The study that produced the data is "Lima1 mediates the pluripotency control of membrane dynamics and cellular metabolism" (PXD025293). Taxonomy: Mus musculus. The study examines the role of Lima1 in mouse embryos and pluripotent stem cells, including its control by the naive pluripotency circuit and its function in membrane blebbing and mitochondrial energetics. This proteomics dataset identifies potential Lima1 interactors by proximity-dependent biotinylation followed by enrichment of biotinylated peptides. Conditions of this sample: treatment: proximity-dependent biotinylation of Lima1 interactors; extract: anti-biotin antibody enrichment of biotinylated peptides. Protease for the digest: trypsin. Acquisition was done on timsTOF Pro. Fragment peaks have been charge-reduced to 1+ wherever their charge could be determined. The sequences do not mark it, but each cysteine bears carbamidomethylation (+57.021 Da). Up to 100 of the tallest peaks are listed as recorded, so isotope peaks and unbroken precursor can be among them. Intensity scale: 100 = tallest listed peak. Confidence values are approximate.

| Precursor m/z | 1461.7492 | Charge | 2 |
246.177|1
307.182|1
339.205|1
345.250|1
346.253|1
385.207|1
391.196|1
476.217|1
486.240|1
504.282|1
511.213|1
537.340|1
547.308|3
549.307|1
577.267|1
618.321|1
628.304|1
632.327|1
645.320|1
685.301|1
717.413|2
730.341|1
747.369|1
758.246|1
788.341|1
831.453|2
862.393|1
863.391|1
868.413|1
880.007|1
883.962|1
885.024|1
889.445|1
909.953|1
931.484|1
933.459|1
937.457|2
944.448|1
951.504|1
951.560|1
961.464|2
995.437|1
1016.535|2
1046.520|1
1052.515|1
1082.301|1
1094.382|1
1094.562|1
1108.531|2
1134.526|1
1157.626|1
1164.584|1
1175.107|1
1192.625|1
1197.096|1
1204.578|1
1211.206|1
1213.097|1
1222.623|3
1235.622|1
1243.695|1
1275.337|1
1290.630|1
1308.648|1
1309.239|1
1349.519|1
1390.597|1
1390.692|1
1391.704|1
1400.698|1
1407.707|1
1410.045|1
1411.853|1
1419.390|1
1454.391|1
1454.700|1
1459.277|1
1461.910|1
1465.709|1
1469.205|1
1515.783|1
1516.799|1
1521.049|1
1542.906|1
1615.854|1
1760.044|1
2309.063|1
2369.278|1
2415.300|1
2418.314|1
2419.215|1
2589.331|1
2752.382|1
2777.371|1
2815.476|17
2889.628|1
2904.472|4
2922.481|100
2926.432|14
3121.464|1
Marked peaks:
345.250	y3
547.308	y5
717.413	y7
831.453	y8
1016.535	y10
1515.783	y14
2419.215	y22
2589.331	y24
2752.382	y25
391.196	b4
504.282	b5
618.321	b6
747.369	b7
862.393	b8
961.464	b9
1108.531	b10
1308.648	b12
1407.707	b13
730.341	b7-NH3
1204.578	b11-NH3
1290.630	b12-H2O
1390.692	b13-NH3
2922.481	parent
1391.704	b13-NH3 M+1
1516.799	y14 M+1
Proposed sequence: GLYGINEDVFLSVP(ox)CILGQNGISDVVK
How sure: 35%